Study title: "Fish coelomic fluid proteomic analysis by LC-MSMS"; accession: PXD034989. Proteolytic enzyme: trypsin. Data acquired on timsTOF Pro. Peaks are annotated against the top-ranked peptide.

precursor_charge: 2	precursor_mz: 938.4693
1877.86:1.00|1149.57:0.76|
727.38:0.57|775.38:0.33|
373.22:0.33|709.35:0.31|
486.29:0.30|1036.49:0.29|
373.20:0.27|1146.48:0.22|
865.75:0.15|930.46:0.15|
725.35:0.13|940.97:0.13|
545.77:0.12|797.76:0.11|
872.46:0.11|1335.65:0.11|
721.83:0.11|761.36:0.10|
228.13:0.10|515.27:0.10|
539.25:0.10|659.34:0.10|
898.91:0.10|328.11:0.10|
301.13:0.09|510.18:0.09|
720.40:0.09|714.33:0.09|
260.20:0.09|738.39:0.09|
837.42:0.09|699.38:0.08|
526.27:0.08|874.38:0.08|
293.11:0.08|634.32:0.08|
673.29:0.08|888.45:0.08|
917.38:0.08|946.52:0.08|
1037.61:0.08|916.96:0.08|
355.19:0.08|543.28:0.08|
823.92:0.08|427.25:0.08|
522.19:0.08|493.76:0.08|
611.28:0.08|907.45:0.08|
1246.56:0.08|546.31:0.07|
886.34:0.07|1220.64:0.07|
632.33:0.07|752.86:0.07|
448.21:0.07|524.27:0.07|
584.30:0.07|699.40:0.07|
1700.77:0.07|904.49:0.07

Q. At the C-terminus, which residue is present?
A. Lysine [K].

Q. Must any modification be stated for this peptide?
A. No modifications to list.

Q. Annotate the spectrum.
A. 373.20 y3, 486.29 y4, 907.45 y7, 1036.49 y8, 1149.57 y9, 1335.65 y10, 725.35 y11++, 427.25 b4, 727.38 b6, 761.36 y6-NH3, 872.46 y14-NH3++, 524.27 b5-NH3, 699.38 a6

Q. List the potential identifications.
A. DVIVNWIEEYEIPEK
Certainty: 0.99
Lower-ranked matches: none in contention

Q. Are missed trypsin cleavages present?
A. No.